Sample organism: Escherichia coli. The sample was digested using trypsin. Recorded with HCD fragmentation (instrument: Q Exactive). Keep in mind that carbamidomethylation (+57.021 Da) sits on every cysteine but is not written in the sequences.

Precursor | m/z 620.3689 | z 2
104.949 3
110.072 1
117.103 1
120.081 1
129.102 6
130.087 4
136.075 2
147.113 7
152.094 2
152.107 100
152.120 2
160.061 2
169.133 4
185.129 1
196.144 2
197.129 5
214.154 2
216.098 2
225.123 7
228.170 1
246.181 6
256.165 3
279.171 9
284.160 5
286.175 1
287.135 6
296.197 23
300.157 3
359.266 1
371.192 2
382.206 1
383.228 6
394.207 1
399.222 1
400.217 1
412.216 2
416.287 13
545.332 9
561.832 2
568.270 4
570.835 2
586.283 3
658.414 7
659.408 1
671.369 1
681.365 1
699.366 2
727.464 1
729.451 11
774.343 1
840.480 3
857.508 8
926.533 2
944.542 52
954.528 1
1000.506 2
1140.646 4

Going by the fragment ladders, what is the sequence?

Precursor m/z 620.3689, charge 2+, neutral mass 1238.723 Da.

y series, C-terminal end first, starting from the mass of water plus a proton (19.018):
y1 147.113: +128.095 = K
y2 246.181: +99.068 = V
y3 359.266: +113.085 = L/I
y4 416.287: +57.021 = G
y5 545.332: +129.045 = E
y6 658.414: +113.082 = L/I
y7 729.451: +71.037 = A
y8 857.508: +128.057 = Q
y9 944.542: +87.034 = S
Delta mass, final y ion to intact peptide (MH+): 295.19 = unidentified residues

b fragments, read from the N-terminus, starting with one proton (1.007):
b? 296.197: +295.190 = unidentified residues
b? 383.228: +87.031 = S

The steps fix [295.190 Da]SQALEGLVK, where a mass stands for residues that they leave open. Any L could be I.

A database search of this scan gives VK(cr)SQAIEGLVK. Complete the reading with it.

VK(cr) accounts for the 295.190 gap (calc. 295.190).
Calculated mass 1238.723 Da; observed 1238.723 Da.

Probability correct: 0.99
Identified fragments: 129.102: y1-H2O+, 130.087: y1-NH3+, 147.113: y1+, 185.129: int. AI, 216.098: int. SQ, 228.170: y2-H2O+, 246.181: y2+, 256.165: int. K(cr)S-CO, 279.171: b2-NH3+, 284.160: int. K(cr)S, 287.135: int. SQA, 296.197: b2+, 300.157: int. IEG, 359.266: y3+, 371.192: int. AIEG, 383.228: b3+, 394.207: int. K(cr)SQ-H2O, 399.222: int. EGLV, 400.217: int. SQAI, 412.216: int. K(cr)SQ, 416.287: y4+, 545.332: y5+, 561.832: y10-H2O++, 570.835: y10++, 658.414: y6+, 729.451: y7+, 840.480: y8-NH3+, 857.508: y8+, 926.533: y9-H2O+, 944.542: y9+